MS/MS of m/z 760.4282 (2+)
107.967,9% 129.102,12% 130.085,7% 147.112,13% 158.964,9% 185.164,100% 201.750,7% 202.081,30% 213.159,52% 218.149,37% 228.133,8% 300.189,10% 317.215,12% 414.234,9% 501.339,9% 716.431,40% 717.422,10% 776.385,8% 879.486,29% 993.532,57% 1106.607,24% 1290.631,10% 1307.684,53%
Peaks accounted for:
129.10: y1-H2O
130.09: y1-NH3
147.11: y1
185.16: a2
202.08: int. SN
213.16: b2
218.15: y2
228.13: int. NL
300.19: b3
317.22: y3
414.23: b4
501.34: y5
716.43: y7
879.49: y8
993.53: y9
1106.61: y10
1307.68: y12
Sequence: IVSNLNYSQALVAK [high, 99%]
Modified residues: none
Formula: C68H114N18O21
Precursor mass error: +0.8 ppm
Explained intensity: 90%
Bond coverage: 10 of 13
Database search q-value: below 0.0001
Protein's organism: Saccharomyces cerevisiae
Precursor neutral mass: 1518.842 Da
Order not shown by the fragments: I1-V2, S8-Q9, A10-L11

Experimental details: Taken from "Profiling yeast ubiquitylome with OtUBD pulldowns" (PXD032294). The sample under study is from Saccharomyces cerevisiae. Sample details: material: whole cell lysate, affinity pulldown eluate; medium: YPD; time: mid-exponential phase. Digest: trypsin. Which instrument? Q Exactive.